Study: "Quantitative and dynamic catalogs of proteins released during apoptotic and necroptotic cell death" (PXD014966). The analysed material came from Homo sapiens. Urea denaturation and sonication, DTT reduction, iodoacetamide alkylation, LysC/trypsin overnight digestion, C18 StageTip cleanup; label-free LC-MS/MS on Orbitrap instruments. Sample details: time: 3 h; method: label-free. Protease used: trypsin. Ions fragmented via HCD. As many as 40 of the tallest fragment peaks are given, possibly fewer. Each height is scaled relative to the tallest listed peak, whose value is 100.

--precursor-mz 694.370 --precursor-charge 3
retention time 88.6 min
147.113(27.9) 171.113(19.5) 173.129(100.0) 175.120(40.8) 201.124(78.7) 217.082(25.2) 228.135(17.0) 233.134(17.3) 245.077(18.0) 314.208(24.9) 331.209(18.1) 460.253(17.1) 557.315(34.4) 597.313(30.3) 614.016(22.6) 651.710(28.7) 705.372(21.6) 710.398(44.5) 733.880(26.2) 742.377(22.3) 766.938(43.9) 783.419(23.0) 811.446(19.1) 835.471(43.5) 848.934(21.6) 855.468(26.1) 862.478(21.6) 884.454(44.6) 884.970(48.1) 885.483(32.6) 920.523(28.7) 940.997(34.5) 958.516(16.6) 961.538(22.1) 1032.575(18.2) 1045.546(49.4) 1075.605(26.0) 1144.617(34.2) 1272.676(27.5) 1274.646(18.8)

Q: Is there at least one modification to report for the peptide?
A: Nope.

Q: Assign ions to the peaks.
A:
| m/z | ion |
|---|---|
| 173.129 | a2 |
| 201.124 | b2 |
| 1045.546 | y9 |
| 884.454 | y16^2 |
| 710.398 | y6 |
| 175.120 | y1 |
| 940.997 | y17^2 |
| 1144.617 | y10 |
| 597.313 | y5 |
| 1272.676 | y11 |
| 733.880 | y13^2 |
| 314.208 | b3 |
| 783.419 | y14^2 |
| 705.372 | y12^2 |
| 848.934 | y15^2 |
| 811.446 | y7 |
| 331.209 | y3 |
| 460.253 | y4 |
| 228.135 | QV internal |
| 958.516 | y8 |

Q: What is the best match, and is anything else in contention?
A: SLLAMVGHQVSFTLHEGVR
Certainty: very high, 99%

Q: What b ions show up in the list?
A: b2 and b3.

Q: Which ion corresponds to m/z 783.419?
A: The annotation at m/z 783.419 is y14^2, which stands for the last 14 residues (VGHQVSFTLHEGVR), charge 2+.

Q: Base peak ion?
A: For m/z 173.129, the assignment is a2: the first 2 residues (SL), charge 1+, minus CO.